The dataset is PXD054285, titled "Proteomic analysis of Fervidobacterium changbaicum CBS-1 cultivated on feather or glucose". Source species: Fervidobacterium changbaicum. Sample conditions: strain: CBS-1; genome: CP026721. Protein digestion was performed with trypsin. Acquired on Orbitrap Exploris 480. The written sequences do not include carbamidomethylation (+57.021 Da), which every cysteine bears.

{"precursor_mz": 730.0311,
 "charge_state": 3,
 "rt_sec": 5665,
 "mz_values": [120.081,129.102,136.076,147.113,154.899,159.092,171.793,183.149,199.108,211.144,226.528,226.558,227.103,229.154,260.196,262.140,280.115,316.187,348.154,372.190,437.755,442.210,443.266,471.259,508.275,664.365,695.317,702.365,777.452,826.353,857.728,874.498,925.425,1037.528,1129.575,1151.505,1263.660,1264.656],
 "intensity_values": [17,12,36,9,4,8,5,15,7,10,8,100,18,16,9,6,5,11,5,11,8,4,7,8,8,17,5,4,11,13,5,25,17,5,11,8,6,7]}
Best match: WLEEHMVPEYPLGVFVDK (0.99)
Modifications: none
Molecular formula: C104H150N22O28S
Calculated monoisotopic mass: 2187.0711 Da
Error: +0.2 ppm
Explained intensity: 56%
Bond coverage: 10 of 17
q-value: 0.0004
Protein: 2-oxoglutarate oxidoreductase (CBS1_01010, A0ABX5QQN8)
Protein positions: 229-246
Taxon: Fervidobacterium changbaicum
Order not fixed by the main ion series: W1-H5, P8-E9, G13-V14, F15-V16
Fragment annotation: imm F 120.081; y1-H2O 129.102; imm Y 136.076; y1 147.113; imm W 159.092; int(PL-CO) 183.149; int(PE-CO) 199.108; int(PL) 211.144; int(PE) 227.103; y2 262.140; b5^2+ 348.154; y8^2+ 437.755; y4 508.275; y6 664.365; b5 695.317; y7 777.452; b6 826.353; y8 874.498; b7 925.425; b9 1151.505; y11 1263.660; y11 isotope 1264.656